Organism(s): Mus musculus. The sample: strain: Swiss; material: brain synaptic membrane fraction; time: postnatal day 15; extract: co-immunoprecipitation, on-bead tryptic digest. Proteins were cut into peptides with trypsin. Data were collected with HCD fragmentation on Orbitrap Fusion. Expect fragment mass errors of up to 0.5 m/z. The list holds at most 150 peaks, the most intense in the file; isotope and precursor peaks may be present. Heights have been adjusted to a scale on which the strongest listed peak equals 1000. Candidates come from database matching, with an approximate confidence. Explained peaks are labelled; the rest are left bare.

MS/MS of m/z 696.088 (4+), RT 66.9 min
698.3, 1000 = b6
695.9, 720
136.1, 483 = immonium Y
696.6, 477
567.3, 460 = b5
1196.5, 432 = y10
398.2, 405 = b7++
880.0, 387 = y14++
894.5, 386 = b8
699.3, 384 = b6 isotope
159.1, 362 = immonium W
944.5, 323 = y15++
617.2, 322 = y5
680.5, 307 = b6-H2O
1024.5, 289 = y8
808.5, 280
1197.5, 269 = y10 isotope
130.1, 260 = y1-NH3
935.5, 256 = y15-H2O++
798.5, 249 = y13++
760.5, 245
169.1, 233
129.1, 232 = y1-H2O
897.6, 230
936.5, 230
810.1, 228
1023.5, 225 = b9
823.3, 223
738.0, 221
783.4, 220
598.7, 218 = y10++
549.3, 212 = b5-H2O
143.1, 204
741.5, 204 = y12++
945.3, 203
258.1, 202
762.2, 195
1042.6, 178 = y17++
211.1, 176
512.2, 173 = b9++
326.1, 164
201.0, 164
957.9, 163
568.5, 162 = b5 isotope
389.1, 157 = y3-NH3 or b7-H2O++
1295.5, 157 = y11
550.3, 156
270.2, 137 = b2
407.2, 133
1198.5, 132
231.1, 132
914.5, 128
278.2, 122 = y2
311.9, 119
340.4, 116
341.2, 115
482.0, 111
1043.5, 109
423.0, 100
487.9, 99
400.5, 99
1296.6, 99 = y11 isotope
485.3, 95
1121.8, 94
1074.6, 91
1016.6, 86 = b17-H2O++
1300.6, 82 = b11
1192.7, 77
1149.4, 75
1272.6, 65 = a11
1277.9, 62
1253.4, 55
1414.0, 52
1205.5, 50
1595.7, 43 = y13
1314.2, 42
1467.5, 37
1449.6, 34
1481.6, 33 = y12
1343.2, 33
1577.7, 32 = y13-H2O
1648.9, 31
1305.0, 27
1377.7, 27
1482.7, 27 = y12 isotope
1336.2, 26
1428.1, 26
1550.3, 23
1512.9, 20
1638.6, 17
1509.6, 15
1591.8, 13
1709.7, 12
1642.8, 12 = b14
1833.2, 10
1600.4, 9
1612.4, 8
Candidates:
1. LRPISMPVEYNWVGDYEDPNKMK | 99%
Molecular formula: C125H189N31O37S2; Share of listed intensity explained: 56%; Protein match: Connector enhancer of kinase suppressor of ras 2 (Cnksr2, Q80YA9); Protein positions: 437-459; Protein's organism: Mus musculus; Residues whose order the peaks leave open: L1-R2, P3-S5, Y16-D18, P19-K21, M22-K23